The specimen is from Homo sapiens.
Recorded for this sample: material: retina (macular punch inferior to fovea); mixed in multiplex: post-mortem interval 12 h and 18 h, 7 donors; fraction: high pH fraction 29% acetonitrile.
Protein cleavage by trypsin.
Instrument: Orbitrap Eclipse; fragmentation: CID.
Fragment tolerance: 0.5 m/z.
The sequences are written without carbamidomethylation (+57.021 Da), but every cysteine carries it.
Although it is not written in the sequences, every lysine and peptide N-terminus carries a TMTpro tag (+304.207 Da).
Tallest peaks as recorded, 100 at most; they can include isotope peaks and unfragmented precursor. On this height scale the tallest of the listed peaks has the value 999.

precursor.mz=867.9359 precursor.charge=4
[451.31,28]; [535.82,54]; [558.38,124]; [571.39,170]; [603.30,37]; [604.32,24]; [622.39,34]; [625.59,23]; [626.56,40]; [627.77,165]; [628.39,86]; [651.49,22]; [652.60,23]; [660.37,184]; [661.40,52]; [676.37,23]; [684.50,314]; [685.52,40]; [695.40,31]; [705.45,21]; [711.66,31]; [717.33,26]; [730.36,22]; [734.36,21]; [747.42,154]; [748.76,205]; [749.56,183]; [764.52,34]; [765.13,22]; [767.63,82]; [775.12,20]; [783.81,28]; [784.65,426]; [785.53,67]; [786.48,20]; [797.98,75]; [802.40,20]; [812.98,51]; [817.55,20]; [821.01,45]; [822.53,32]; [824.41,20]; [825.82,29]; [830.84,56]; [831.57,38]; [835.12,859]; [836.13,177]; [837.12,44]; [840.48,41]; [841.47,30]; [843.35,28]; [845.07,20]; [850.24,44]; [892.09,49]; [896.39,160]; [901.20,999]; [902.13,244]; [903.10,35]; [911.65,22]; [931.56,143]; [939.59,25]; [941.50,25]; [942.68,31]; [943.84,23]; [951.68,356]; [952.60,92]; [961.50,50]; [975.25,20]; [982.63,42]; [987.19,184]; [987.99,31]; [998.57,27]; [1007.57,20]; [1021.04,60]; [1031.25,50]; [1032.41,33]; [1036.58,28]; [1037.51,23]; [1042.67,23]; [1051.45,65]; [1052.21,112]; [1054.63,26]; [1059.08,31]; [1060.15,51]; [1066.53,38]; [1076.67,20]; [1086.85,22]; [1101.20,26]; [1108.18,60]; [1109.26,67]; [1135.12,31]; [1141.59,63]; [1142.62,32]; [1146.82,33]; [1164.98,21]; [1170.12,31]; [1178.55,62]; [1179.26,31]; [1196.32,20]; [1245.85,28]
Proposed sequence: M[Oxidation]GMEAVMALLEATPDTPACVVTLSGNQSVR
Reliability: 65%
Alternatives: MGM[Oxidation]EAVMALLEATPDTPACVVTLSGNQSVR (confidence 20%)
The peaks do not settle the modification site.
What each peak is under the best match: y17++ 901.20 | b13++ 835.12 | b12++ 784.65 | y18++ 951.68 | b10++ 684.50 | y19++ 987.19 | y6 660.37 | b8++ or y11-H2O++ 571.39 | y7 747.42 | y6 isotope 661.40 | y9 961.50 | b5 840.48 | y5 603.30 | b6 939.59